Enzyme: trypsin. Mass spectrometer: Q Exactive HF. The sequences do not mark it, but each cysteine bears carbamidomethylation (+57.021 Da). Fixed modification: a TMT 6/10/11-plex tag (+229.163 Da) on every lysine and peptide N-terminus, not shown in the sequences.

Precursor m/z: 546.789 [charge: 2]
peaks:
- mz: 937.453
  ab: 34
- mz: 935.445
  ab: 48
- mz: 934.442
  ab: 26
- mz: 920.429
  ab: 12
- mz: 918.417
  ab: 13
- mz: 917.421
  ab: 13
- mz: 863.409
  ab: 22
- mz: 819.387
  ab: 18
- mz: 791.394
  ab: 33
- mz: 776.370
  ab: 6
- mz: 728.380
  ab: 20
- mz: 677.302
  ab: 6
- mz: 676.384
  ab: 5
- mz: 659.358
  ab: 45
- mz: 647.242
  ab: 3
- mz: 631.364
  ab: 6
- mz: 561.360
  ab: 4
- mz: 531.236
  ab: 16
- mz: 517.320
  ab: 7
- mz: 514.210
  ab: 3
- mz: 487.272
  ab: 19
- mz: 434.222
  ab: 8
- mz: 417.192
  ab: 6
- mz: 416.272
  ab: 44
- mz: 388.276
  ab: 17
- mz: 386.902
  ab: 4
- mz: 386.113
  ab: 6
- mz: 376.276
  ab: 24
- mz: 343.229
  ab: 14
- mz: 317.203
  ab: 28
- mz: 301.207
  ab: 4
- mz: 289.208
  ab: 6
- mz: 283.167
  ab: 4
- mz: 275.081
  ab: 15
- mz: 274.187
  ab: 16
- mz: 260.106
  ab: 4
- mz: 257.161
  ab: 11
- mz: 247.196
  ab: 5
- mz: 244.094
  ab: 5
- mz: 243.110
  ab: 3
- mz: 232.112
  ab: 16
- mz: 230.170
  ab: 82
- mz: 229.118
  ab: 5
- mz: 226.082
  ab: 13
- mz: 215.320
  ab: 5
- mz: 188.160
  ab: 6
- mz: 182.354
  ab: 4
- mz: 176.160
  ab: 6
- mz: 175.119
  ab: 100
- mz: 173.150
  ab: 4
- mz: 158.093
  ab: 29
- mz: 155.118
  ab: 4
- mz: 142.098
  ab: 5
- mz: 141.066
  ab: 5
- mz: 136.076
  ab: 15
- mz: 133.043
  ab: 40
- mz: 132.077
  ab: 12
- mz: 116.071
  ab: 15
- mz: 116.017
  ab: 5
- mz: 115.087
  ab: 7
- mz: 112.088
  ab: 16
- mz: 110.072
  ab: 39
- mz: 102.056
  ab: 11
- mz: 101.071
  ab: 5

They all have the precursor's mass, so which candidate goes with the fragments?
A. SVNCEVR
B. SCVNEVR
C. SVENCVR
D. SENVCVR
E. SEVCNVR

C; SVENCVR.

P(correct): 0.99
Marked peaks: 102.056: immonium E, 112.088: immonium R-NH3, 133.043: immonium C(cam), 158.093: y1-NH3, 175.119: y1, 230.170: whole tag, 257.161: y2-NH3, 274.187: y2, 289.208: a1, 317.203: b1, 388.276: a2, 416.272: b2, 417.192: y3-NH3, 434.222: y3, 517.320: a3, 531.236: y4-NH3, 631.364: a4, 659.358: b4, 677.302: y5, 776.370: y6, 791.394: a5, 819.387: b5